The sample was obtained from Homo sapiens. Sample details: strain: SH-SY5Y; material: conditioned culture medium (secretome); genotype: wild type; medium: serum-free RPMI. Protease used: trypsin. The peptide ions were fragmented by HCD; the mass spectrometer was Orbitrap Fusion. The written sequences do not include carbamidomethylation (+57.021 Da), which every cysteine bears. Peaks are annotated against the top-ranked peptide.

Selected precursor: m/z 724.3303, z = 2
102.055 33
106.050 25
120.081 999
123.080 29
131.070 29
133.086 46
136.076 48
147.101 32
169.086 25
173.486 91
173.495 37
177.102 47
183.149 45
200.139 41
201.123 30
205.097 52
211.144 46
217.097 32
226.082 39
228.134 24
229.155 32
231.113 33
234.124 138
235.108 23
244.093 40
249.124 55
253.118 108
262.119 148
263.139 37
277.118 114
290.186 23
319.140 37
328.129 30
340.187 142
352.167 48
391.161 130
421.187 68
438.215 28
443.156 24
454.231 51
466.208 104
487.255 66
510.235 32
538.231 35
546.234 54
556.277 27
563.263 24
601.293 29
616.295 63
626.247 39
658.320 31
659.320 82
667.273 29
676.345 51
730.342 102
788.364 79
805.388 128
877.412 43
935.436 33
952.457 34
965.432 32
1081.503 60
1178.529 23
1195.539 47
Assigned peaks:
ion	m/z
y1 +S	106.050
y2 +F	253.118
b2 +FG	205.097
b3 +F	352.167
b4 +N	466.208
b5 +P	563.263
b6 +L	676.345
b7 +E	805.388
b8 +F	952.457
b9 +E	1081.503
b10 +N	1195.539
y2-H2O	235.108
y5-NH3	626.247
y8-NH3	965.432
b5-NH3	546.234
b6-NH3	659.320
b7-NH3	788.364
b8-NH3	935.436
a2	177.102
a4	438.215
internal-PL-CO	183.149
internal-PL	211.144
internal-EN-H2O	226.082
internal-FN-CO	234.124
internal-EN	244.093
internal-EF-CO	249.124
internal-FN	262.119
internal-EF	277.118
internal-GFN	319.140
internal-PLE	340.187
internal-FEN	391.161
internal-NPLE	454.231
internal-PLEF	487.255
internal-FENF	538.231
internal-PLEFE	616.295
internal-PLEFEN	730.342
imm E	102.055
imm F	120.081
Sequence: FGFNPLEFENFS
ID confidence: secure
Alternative assignments: n/a
Mods: none
Calculated mass: 1446.6456 Da
Intensity explained: 79%
Cleavages seen: 10 of 11
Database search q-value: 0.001
Protein's organism: Homo sapiens
Neutral mass: 1446.646 Da